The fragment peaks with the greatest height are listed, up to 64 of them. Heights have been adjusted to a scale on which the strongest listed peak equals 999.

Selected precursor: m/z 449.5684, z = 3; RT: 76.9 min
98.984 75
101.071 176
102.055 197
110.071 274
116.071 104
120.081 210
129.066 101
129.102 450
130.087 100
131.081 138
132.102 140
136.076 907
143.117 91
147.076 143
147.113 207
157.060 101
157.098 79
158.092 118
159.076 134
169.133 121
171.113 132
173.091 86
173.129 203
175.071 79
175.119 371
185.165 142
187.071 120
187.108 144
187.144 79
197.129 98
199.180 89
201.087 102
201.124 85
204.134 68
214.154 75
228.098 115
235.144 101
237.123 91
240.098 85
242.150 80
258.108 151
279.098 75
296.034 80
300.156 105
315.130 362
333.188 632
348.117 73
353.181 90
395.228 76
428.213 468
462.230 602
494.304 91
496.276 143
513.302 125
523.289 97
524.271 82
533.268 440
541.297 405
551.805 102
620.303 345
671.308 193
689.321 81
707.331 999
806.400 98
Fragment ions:
707.33 y7
333.19 y3
462.23 y4
428.21 b4
533.27 y5
541.30 b5
175.12 y1
315.13 internal-GEQ
620.30 y6
102.06 immonium E
101.07 immonium Q
258.11 internal-EQ
187.11 internal-VS
147.08 internal-SS-CO
131.08 internal-SA-CO
159.08 internal-SA
171.11 b2
513.30 a5
187.07 internal-GE
158.09 y1-NH3
300.16 b3
201.09 internal-AE
157.06 internal-SS-H2O
806.40 y8
523.29 b5-H2O
143.12 a2
173.09 internal-AE-CO
240.10 internal-EQ-H2O
524.27 y10++
689.32 y7-H2O
242.15 internal-QL
175.07 internal-SS
214.15 internal-QL-CO
Suggested sequence: LGEQLVSSAEGTR
How sure: 99%
Not ruled out: none in contention
Modified residues: none | Molecular formula: C55H95N17O22 | Monoisotopic mass: 1345.6838 Da | Matched intensity: 61% | Order not fixed by the main ion series: L1-G2, G11-T12

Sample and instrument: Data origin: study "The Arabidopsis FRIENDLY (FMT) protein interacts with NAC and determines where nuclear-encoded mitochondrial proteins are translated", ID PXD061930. Species: Arabidopsis thaliana. Proteolytic enzyme: trypsin. Spectra were acquired on Q Exactive Plus.